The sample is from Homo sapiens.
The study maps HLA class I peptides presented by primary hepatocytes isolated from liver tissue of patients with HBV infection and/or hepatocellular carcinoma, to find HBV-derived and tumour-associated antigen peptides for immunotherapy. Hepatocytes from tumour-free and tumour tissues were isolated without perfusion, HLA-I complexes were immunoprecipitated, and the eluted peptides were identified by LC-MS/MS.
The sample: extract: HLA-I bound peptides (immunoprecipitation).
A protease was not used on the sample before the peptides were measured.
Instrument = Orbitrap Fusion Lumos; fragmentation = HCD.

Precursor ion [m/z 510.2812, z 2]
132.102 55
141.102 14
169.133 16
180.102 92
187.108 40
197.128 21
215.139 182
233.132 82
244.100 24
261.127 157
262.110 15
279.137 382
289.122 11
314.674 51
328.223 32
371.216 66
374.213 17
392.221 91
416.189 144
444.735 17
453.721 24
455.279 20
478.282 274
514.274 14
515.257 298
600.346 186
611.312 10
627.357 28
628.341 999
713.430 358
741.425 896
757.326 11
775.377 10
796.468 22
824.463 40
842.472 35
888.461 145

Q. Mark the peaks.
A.
132.102	y(1)
215.139	y(2)-64
261.127	y(2)-18
279.137	y(2)
314.674	b(6)^2
328.223	y(3)-64
371.216	b(7)^2
374.213	y(3)-18
392.221	y(3)
416.189	b(4)
444.735	b(8)^2
478.282	precursor-64^2
515.257	b(5)
600.346	a(6)
611.312	b(6)-17
628.341	b(6)
713.430	a(7)
741.425	b(7)
824.463	b(8)-64
888.461	b(8)

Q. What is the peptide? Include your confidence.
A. {"RGSDVIIM[+15.9949]L": "99%"}

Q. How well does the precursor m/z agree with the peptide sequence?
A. We calculate m/z 510.2813, so the error is -0.3 ppm.

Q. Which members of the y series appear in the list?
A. y1, y2 and y3.

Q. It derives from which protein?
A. Ras-related protein Rab-6A (RAB6A, P20340), residues 115 to 123; the same sequence is also encoded elsewhere (other genes: 1).

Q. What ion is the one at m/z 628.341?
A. At m/z 628.341: b(6), corresponding to the first 6 residues (RGSDVI), charge 1+.